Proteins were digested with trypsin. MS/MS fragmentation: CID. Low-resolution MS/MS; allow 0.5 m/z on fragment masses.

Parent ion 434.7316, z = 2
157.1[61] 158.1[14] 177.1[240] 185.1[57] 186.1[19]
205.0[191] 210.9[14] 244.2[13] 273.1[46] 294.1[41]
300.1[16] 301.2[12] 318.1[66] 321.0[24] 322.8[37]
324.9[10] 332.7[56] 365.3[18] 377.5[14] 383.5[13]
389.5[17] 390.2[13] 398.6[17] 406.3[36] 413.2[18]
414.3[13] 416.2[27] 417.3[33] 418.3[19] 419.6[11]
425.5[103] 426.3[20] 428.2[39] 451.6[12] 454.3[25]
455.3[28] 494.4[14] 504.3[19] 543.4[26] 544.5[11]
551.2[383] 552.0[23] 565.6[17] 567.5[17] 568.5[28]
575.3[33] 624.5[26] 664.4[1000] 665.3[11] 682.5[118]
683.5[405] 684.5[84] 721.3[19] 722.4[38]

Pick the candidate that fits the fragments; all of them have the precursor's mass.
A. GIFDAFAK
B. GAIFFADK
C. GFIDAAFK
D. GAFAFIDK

C, namely GFIDAAFK.

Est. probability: 99%
Labelled peaks: 294.1 -> y2, 551.2 -> y5, 664.4 -> y6, 332.7 -> y6^2, 406.3 -> y7^2, 205.0 -> b2, 318.1 -> b3, 575.3 -> b6, 722.4 -> b7, 177.1 -> a2, 425.5 -> prec-18^2, 665.3 -> y6 iso1